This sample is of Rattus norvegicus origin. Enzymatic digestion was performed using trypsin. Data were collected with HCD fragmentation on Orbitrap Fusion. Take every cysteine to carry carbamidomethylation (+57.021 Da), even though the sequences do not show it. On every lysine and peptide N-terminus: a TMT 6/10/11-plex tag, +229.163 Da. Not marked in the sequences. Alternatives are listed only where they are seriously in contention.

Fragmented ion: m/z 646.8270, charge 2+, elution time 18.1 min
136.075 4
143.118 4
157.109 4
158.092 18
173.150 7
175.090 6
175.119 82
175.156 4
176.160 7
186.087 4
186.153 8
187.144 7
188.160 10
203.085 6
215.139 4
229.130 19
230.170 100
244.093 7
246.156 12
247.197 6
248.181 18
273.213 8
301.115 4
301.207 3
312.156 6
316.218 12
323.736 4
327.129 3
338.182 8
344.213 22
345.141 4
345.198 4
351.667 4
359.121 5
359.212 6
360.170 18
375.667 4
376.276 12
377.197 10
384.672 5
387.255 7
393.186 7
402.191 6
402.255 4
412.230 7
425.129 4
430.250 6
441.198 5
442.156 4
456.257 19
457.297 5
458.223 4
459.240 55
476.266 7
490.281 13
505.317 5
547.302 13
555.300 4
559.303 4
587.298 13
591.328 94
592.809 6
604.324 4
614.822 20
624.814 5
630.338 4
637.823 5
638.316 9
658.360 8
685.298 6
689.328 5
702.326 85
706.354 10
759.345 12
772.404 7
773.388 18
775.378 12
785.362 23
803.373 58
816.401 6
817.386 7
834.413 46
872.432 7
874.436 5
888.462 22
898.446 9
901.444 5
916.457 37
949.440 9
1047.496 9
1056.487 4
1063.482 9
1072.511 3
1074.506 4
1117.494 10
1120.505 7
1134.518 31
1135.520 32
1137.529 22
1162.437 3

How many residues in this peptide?
9 residues long.

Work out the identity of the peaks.
157.109 y1-H2O; 158.092 y1-NH3; 175.090 internal MA-CO; 175.119 y1; 187.144 internal TL-CO; 203.085 internal MA; 215.139 internal TL; 229.130 y2-NH3; 230.170 whole tag; 244.093 internal DQ; 246.156 y2; 316.218 a1; 327.129 internal QDT-H2O; 344.213 b1; 345.141 internal QDT; 359.121 internal DQD; 360.170 y3-NH3; 377.197 y3; 458.223 internal QDTL; 459.240 b2; 490.281 y4; 559.303 a3; 587.298 b3; 591.328 y5; 637.823 parent-H2O²⁺; 638.316 parent-NH3²⁺; 685.298 b4-NH3; 689.328 y6-NH3; 702.326 b4; 706.354 y6; 775.378 a5; 785.362 b5-H2O; 803.373 b5; 816.401 y7-H2O; 817.386 y7-NH3; 834.413 y7; 888.462 a6; 898.446 b6-H2O; 916.457 b6; 949.440 y8; 1047.496 b7

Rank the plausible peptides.
NDQDTLMAR [firm]

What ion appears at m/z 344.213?
For m/z 344.213, the assignment is b1: the first residue (N), charge 1+.

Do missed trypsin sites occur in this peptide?
There are none.